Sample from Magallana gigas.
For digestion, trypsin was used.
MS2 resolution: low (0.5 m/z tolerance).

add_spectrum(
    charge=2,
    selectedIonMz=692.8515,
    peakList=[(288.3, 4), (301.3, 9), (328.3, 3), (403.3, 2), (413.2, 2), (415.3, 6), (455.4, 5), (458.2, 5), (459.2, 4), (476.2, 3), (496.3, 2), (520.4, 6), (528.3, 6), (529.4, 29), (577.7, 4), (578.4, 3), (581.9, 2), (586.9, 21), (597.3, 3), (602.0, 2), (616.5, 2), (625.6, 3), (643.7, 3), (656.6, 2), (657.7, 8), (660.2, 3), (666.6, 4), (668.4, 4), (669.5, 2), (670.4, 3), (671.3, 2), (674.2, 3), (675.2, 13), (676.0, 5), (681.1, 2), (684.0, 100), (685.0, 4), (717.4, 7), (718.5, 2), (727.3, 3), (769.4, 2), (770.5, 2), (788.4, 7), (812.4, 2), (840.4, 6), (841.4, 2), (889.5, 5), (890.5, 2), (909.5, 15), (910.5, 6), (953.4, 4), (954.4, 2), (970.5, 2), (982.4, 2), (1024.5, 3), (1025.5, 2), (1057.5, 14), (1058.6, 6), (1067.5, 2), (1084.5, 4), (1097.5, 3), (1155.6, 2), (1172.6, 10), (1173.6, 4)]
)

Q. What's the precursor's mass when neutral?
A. Multiplying (m/z − 1.00728) by 2 gives a neutral mass of 1383.688 Da.

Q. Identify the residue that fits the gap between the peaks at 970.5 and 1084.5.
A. Measured gap 114.0 versus residue mass 114.0: a match to asparagine (N).

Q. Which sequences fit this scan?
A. QTMDPNGILNPGK
Certainty: 0.90

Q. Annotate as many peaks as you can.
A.
precursor-18^2+	684.0
y9	909.5
y3	301.3
b8-17	840.4
y4	415.3
y9 13C	910.5
y5	528.3
b4-18	458.2
b9-17	953.4
b10	1084.5
b6-17	670.4
b7-17	727.3
y10	1024.5
b4	476.2
b10-17	1067.5
y11	1155.6
b8-17 13C	841.4
y8	812.4
b9	970.5
y10 13C	1025.5
b9-17 13C	954.4

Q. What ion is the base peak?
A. The ion precursor-18^2+ gives the peak at m/z 684.0; it corresponds to the whole peptide after loss of water.